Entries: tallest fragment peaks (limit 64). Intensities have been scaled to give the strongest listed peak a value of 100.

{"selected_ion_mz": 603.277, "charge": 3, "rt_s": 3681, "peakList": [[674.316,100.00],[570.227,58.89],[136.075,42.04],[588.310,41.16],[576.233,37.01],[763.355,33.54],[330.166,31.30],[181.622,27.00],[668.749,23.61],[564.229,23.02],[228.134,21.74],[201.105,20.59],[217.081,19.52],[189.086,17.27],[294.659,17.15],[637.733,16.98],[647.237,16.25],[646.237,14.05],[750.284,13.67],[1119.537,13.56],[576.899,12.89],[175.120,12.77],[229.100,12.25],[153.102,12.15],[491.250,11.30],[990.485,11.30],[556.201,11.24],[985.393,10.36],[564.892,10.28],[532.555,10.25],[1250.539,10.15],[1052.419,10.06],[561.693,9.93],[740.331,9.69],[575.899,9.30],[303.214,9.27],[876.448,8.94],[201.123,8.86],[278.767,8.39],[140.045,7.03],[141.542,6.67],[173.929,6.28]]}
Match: TDLMPMENISEEDRK
Match confidence: strong, 85%
Alternatives: TDLMPMENLSEEDRK (very weak, 10%)
Formula: C73H122N20O29S2
Calculated mass: 1806.8128 Da
Explained intensity: 30%
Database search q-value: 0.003
Neutral mass: 1806.809 Da
Residues whose order the peaks leave open: T1-D2, P5-M6, S10-D13, R14-K15
Fragment ions under the best match: 674.316 [y(11)^2], 763.355 [y(6)], 330.166 [b(3)], 217.081 [b(2)], 189.086 [a(2)], 1119.537 [y(9)], 990.485 [y(8)], 303.214 [y(2)], 876.448 [y(7)]

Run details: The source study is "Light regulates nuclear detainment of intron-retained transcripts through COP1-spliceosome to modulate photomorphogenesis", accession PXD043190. The sample was taken from Arabidopsis thaliana. The sample: genotype: DCS2 overexpression (YFP tag); treatment: immunoprecipitation bait DCS2 (YFP tag). The peptides come from proteins digested with trypsin. MS2 spectra: HCD, acquired on Orbitrap Fusion.